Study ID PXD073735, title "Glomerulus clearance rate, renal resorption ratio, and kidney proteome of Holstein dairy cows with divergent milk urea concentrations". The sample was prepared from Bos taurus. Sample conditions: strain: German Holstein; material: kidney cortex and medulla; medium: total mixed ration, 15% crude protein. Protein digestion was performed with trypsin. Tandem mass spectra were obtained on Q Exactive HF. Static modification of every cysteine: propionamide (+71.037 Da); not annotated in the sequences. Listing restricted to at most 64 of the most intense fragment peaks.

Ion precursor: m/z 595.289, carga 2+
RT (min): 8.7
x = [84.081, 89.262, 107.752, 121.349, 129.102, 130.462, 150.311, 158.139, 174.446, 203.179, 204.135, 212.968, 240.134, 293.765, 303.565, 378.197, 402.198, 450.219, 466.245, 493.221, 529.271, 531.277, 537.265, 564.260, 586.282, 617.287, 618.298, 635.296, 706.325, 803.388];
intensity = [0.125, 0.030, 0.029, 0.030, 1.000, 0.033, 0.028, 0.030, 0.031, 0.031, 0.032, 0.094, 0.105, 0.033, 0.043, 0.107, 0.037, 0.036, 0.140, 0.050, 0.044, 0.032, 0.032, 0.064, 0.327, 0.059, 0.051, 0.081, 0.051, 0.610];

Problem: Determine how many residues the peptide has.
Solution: 12 residues in total.

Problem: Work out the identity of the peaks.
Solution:
204.14  y2
378.20  y4
493.22  y5
564.26  y6
635.30  y7
706.33  y8
803.39  y9
402.20  y9^2+
466.25  y10^2+
129.10  y1-H2O
617.29  y7-H2O
537.27  b5-H2O
586.28  prec-H2O^2+
240.13  int. PAA
84.08  imm K-NH3

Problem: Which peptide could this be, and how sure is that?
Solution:
1) EEKPAAADSSGK (very high)

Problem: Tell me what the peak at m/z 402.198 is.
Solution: The identity of the m/z 402.198 peak is y9^2+: the last 9 residues (PAAADSSGK), charge 2+.

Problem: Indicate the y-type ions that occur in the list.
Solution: y2, y4, y5, y6, y7, y8, y9 and y10.